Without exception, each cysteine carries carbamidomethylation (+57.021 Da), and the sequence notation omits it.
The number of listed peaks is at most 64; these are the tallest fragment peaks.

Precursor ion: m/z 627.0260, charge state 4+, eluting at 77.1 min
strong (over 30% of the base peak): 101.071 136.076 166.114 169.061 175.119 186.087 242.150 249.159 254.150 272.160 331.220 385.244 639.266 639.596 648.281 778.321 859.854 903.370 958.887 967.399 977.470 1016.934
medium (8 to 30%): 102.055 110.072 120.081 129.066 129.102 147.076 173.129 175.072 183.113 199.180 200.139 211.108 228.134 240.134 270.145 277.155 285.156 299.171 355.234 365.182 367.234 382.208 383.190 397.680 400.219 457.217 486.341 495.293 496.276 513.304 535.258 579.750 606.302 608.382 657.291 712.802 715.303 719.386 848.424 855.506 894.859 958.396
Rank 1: SSIGQVQSYMEHYCNSSTDRR
Confidence: 0.99
Modified residues: only the fixed ones
Monoisotopic mass: 2504.0809 Da
Precursor mass error: -2.4 ppm
Share of listed intensity explained: 53%
Species: Homo sapiens
Measured neutral mass: 2504.075 Da
Identified fragments: 903.370 [y14 2+], 186.087 [internal GQ], 967.399 [y15 2+], 1016.934 [y16 2+], 958.887 [y15-NH3 2+], 136.076 [imm. Y], 859.854 [y13 2+], 175.119 [y1], 648.281 [y10 2+], 166.114 [y2 2+], 778.321 [y12 2+], 331.220 [y2], 101.071 [imm. Q], 270.145 [b3-H2O], 147.076 [a2], 175.072 [b2], 712.802 [y11 2+], 228.134 [internal QV], 110.072 [imm. H], 299.171 [internal IGQ], 285.156 [internal GQV], 894.859 [y14-NH3 2+], 579.750 [y9 2+], 958.396 [y15-H2O 2+], 102.055 [imm. E], 200.139 [internal QV-CO]

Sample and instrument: The sample was sourced from Homo sapiens. Fragmentation = HCD.